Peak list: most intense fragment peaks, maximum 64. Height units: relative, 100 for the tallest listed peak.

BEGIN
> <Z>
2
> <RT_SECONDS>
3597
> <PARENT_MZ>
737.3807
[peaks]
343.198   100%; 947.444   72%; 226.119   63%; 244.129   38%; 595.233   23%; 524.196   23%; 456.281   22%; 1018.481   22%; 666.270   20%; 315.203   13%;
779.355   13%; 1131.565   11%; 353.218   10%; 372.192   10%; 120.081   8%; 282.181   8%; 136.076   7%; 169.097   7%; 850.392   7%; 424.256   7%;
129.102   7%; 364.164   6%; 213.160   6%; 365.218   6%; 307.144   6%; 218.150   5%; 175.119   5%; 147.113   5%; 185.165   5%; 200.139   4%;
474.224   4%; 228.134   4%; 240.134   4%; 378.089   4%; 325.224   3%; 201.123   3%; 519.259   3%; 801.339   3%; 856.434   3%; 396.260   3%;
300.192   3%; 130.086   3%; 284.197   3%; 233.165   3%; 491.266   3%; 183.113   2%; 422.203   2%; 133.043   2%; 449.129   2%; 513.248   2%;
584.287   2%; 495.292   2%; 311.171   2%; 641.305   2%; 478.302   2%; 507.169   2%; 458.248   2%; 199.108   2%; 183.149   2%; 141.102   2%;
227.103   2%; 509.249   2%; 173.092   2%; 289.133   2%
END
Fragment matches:
147.113,y1 +K
307.144,y2 +C[Carbamidomethyl]
364.164,y3 +G
524.196,y4 +C[Carbamidomethyl]
595.233,y5 +A
666.270,y6 +A
779.355,y7 +L
850.392,y8 +A
947.444,y9 +P
474.224,y9^2+
1018.481,y10 +A
1131.565,y11 +L
244.129,b2 +[Carbamyl]-SL
343.198,b3 +V
456.281,b4 +L
129.102,y1-18
130.086,y1-17
289.133,y2-18
507.169,y4-17
226.119,b2-18
315.203,a3
141.102,int. AP-28
169.097,int. AP
185.165,int. LV-28
213.160,int. LV
240.134,int. APA
282.181,int. LAP
284.197,int. VLA
353.218,int. LAPA
378.089,int. C[Carbamidomethyl]GC[Carbamidomethyl]
424.256,int. PALAA
449.129,int. AC[Carbamidomethyl]GC[Carbamidomethyl]
584.287,int. PALAAC[Carbamidomethyl]
133.043,imm C(cam)
Top hit: [Carbamyl]-SLVLAPALAAC[Carbamidomethyl]GC[Carbamidomethyl]K
Confidence: confident
Alternative assignments: none close
Elemental formula: C62H108N18O19S2
Mass error: -0.8 ppm
Matched intensity: 83%
Precursor neutral mass: 1472.747 Da
Residues the ladder does not order: S1-L2

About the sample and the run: The specimen is from Homo sapiens. Sample details: clinical group: histologically normal; time: adult; material: monocytes; extract: basic reversed-phase peptide fractionation; method: basic reversed-phase fractionation, LTQ Orbitrap Elite; fraction: 04. The fragments were produced by HCD.